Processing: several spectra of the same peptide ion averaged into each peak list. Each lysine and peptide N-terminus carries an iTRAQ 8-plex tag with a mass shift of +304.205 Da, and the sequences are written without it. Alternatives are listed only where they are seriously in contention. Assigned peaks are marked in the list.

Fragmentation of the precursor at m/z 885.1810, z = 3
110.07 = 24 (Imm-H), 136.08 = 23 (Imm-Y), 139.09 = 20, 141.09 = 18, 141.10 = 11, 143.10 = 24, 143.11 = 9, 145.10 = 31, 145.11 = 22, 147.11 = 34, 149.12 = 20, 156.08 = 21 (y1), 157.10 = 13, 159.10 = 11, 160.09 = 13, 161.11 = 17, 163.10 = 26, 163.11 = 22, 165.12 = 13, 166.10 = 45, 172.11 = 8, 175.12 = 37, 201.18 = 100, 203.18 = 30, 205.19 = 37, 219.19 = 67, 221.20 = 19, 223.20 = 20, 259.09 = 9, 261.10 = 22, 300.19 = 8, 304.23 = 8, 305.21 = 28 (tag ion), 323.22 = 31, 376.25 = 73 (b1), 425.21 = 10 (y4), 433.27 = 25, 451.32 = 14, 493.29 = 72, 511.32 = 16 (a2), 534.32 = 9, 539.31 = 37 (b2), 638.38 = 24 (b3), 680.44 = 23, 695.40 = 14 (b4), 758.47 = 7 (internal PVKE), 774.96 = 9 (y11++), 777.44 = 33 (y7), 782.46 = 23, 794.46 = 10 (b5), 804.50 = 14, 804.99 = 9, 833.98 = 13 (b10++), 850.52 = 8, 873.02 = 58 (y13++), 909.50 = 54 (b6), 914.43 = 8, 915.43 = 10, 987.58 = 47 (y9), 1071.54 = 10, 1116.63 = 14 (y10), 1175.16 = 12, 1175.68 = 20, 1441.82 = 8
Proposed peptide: AYVGVDPVKEPIPVRPTAH (99%)
Calculated mass: 2652.5213 Da | Explained intensity: 34% | Cleavages seen: 12 of 18 | Protein's organism: Escherichia coli | Order not shown by the fragments: P7-V8, P11-I12, P13-R15, P16-A18

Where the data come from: The specimen is from Escherichia coli. Fragmentation by HCD.